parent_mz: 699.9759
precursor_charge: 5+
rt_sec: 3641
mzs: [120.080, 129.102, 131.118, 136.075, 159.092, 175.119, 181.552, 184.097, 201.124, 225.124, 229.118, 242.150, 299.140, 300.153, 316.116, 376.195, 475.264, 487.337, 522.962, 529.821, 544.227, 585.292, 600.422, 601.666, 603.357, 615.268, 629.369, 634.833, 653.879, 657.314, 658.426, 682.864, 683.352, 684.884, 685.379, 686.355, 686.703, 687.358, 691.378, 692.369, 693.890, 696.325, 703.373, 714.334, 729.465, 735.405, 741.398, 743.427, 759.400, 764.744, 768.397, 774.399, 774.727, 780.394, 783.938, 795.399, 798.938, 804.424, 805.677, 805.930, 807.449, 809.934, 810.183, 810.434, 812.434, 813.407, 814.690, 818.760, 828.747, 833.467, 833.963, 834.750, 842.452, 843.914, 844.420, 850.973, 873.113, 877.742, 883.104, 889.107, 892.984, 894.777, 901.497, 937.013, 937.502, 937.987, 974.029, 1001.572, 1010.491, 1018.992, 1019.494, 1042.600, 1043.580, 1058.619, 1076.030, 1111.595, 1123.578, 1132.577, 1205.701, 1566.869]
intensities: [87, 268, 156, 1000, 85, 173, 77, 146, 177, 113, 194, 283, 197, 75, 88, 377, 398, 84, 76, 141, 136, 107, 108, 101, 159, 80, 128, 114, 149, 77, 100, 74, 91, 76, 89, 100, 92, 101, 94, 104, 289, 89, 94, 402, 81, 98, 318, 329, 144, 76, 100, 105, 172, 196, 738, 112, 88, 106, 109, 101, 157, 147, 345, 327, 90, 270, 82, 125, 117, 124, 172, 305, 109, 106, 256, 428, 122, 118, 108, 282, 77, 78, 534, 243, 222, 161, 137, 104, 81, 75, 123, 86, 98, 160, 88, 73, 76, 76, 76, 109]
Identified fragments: 175.119 -> y1, 225.124 -> b2-NH3, 242.150 -> b2, 487.337 -> y4, 600.422 -> y5, 629.369 -> y11++, 634.833 -> b11++, 682.864 -> b12-NH3++, 684.884 -> y12-H2O++, 685.379 -> y12-NH3++, 691.378 -> b12++, 693.890 -> y12++, 729.465 -> y6, 743.427 -> y13++, 795.399 -> b7-H2O, 798.938 -> y14-NH3++, 807.449 -> y14++, 812.434 -> b14++, 813.407 -> b7, 818.760 -> b22+++, 842.452 -> y15-NH3++, 850.973 -> y15++, 892.984 -> y16-NH3++, 901.497 -> y16++, 937.013 -> y17++, 1042.600 -> y9
Peptide: LQQENSILRDALNQATSQVESKQNAELAKLR (confidence 99%)
Modified residues: none; Chemical formula: C146H251N47O52; Share of listed intensity explained: 26%; Bond coverage: 16 of 30; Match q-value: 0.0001; Species: Homo sapiens; Order not fixed by the main ion series: L1-Q2, Q3-I7, L8-A11, N13-Q14, S21-K22, Q23-A25, A28-L30

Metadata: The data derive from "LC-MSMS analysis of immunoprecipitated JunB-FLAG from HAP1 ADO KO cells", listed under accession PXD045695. The sample was obtained from Homo sapiens. Sample details: strain: HAP1; material: cells; genotype: ADO knockout, transfected with JUNB-FLAG plasmid; health: chronic myelogenous leukemia derived cell line; treatment: non-targeting control siRNA; dose: 25 nM siRNA; medium: IMDM; extract: JUNB-FLAG immunoprecipitation (Flag-Trap), Arg-C digest. Fragment spectra were generated by HCD and measured on Orbitrap Eclipse.